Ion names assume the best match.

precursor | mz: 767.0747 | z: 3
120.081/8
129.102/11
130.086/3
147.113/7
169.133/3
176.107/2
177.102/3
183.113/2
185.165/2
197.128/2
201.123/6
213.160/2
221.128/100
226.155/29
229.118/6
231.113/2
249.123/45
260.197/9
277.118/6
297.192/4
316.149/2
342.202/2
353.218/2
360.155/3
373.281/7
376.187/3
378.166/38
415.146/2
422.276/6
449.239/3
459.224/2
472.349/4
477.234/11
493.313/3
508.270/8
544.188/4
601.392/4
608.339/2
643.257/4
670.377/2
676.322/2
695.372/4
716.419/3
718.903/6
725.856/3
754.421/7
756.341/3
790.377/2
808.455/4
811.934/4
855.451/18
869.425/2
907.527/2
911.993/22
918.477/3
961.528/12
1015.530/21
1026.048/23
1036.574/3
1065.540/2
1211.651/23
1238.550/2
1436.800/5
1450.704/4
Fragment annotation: y1 +K at 147.113, y2 +L at 260.197, y3 +L at 373.281, y4 +V at 472.349, y5 +E at 601.392, y6 +D at 716.419, y8 +SD at 918.477, y9 +P at 1015.530, y9^2 at 508.270, y11 +PV at 1211.651, y12^2 +K at 670.377, y13 +P at 1436.800, y13^2 at 718.903, y14^2 +A at 754.421, y15^2 +D at 811.934, y16^2 +S at 855.451, y17^2 +I at 911.993, y18^2 +V at 961.528, y19^2 +E at 1026.048, b2 +TF at 249.123, b3 +E at 378.166, b4 +V at 477.234, y1-H2O at 129.102, y1-NH3 at 130.086, b2-H2O at 231.113, b3-H2O at 360.155, b4-H2O at 459.224, a2 at 221.128, a4 at 449.239, internal-PV-CO at 169.133, internal-IS-H2O at 183.113, internal-VI-CO at 185.165, internal-PV at 197.128, internal-IS at 201.123, internal-VI at 213.160, internal-PK at 226.155, internal-EV at 229.118, internal-FE at 277.118, internal-APK at 297.192, internal-ISD at 316.149, internal-EVI at 342.202, internal-FEV at 376.187, internal-PSDD at 415.146, internal-PKPV at 422.276, internal-PSDDE at 544.188, internal-PSDDEV at 643.257, Imm-F at 120.081
Likeliest peptide: TFEVISDAPKPVPSDDEVLLK (confidence 99%)
Explained intensity: 92%; Bond coverage: 17 of 20; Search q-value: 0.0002; Protein: -like protein (A0A0F7SV47); Position in protein: 15-35; Species: Phaffia rhodozyma; Observed mass: 2298.202 Da; Residues the ladder does not order: T1-F2, P11-V12, S14-D15

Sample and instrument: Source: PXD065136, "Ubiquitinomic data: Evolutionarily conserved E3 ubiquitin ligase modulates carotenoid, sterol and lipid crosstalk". Organism of origin: Phaffia rhodozyma. Recorded for this sample: strain: CBS 6938; genotype: wild type; material: cells; time: 12 h culture; extract: K-ε-GG ubiquitin remnant peptide enrichment. For digestion, trypsin was used. Instrument and fragmentation method: Q Exactive HF-X, HCD.